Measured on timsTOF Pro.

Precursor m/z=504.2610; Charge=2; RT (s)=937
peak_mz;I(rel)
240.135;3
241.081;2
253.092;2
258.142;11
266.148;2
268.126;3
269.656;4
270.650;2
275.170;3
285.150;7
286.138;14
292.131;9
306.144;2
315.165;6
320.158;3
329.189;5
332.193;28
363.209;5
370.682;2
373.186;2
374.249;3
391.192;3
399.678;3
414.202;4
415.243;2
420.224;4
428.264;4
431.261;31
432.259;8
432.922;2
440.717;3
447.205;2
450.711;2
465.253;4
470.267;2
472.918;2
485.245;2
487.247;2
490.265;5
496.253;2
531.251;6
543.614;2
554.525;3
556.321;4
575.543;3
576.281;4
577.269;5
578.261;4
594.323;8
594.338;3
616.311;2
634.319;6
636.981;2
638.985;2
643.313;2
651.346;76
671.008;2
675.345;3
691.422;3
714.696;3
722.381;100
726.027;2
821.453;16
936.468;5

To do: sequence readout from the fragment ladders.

The neutral mass calculated from the precursor m/z 504.2610 and charge 2+ is 1006.507 Da.

y series (read from the C-terminus; start 19.018, water plus a proton):
y2 275.170: +256.152 = a gap that could be K + Q
y3 332.193: +57.023 = G
y4 431.261: +99.068 = V
y5 594.323: +163.062 = Y
y6 651.346: +57.023 = G
y7 722.381: +71.035 = A
y8 821.453: +99.072 = V
y9 936.468: +115.015 = D
Final y -> MH+: 71.05 = A

With a proton (1.007) as the starting point, the b ladder from the N-terminus reads:
b 286.138: +285.131 = a gap that could be E + R, or V + W
b 414.202: +128.064 = a gap that could be Q, or A + G
b 577.269: +163.067 = Y

From these steps alone: ADVAGYVG[gap 256.152].

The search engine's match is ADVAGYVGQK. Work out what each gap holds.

256.152 Da is QK, whose residues add up to 256.154.
Peptide mass: 1006.508 Da (calculated).

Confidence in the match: 99%
Labelled peaks: {"258.142": "a3+", "268.126": "b3-H2O+", "275.170": "y2+", "286.138": "b3+", "292.131": "internal AGY", "315.165": "y3-NH3+", "320.158": "internal GYV", "332.193": "y3+", "414.202": "b5+", "431.261": "y4+", "577.269": "b6+", "594.323": "y5+", "634.319": "y6-NH3+", "651.346": "y6+", "722.381": "y7+", "821.453": "y8+", "936.468": "y9+"}